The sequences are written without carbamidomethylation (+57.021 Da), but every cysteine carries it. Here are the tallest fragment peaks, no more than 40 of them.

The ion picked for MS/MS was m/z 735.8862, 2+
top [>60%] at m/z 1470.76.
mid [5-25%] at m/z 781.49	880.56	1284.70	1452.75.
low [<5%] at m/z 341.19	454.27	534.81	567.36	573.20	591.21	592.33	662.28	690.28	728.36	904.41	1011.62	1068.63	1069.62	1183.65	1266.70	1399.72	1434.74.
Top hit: ADTDGMVK(hib)ILGHK
Probability: 90%
Next best: -
PTMs: hydroxyisobutyrylation on K8; Formula: C63H107N17O21S; Calculated mass: 1469.7548 Da; Precursor error: +2.1 ppm; Share of listed intensity explained: 93%; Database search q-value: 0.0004; Source protein: Dihydrolipoyl dehydrogenase, mitochondrial (Dld, O08749); Organism: Mus musculus; Specificity: one end was not made by the enzyme
Assignments: 1470.76 -> parent | 781.49 -> y6 | 1284.70 -> y11 | 880.56 -> y7 | 567.36 -> y5 | 341.19 -> y3 | 454.27 -> y4 | 1399.72 -> y12 | 591.21 -> b6 | 1183.65 -> y10 | 573.20 -> b6-18 | 904.41 -> b8 | 1068.63 -> y9 | 1011.62 -> y8 | 1266.70 -> y11-18 | 690.28 -> b7 | 534.81 -> y9(2+) | 592.33 -> y10(2+) | 662.28 -> a7

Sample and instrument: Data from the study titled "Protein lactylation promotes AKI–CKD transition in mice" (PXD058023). Sampled organism(s): Mus musculus. Recorded for this sample: material: kidney. The digestion used trypsin. The mass spectrometer used for acquisition was timsTOF Pro. These are deconvoluted peaks, so an ion of higher charge, the precursor included, can appear at its 1+ m/z.